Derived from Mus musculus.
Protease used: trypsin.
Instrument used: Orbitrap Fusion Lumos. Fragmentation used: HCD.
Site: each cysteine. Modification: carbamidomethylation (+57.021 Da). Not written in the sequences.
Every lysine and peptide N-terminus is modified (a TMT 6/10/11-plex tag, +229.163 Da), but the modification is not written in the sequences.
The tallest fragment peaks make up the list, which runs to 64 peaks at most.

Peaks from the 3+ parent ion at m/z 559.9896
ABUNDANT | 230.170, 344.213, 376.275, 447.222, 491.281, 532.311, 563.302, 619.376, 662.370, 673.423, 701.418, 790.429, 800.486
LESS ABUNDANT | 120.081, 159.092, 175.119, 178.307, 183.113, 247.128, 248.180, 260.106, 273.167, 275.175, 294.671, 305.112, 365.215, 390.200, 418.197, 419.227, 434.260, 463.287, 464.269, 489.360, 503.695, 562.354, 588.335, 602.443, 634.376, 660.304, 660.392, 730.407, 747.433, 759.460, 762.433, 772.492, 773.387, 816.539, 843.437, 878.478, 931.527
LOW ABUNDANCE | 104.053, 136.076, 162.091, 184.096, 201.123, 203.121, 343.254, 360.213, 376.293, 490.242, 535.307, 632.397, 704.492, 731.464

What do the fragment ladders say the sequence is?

The precursor, m/z 559.9896 with charge state 3+, has neutral mass 1676.947 Da.

In the y series, reading runs from the C-terminus and begins at water plus a proton (19.018):
y1 376.275: +357.257 = K(+229.16)
y2 562.354: +186.079 = W
y3 619.376: +57.022 = G
y4 747.433: +128.057 = Q
y5 878.478: +131.045 = M
What is left from the last y ion to MH+: 799.48 = an unread stretch

b ions, from the N-terminus, starting at a proton (1.007):
b1 344.213: +343.206 = N with the terminal +229.16
b2 491.281: +147.068 = F
b3 588.335: +97.054 = P
b4 701.418: +113.083 = L/I
b5 800.486: +99.068 = V
b6 931.527: +131.041 = M

Sequence matched: NFPLVMQGWK (theoretical mass 1676.948 Da). Note that the steps do not separate L from I.

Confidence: very strong, 99%
Fragment annotation: immonium M at 104.053; immonium F at 120.081; immonium W at 159.092; intact tag at 230.170; int(MQ) at 260.106; y2-NH3++ at 273.167; b1 at 344.213; y1 at 376.275; a2 at 463.287; b2 at 491.281; y2 at 562.354; b3 at 588.335; y3 at 619.376; a4 at 673.423; b4 at 701.418; y4-NH3 at 730.407; y4 at 747.433; a5 at 772.492; b5 at 800.486; y5 at 878.478; b6 at 931.527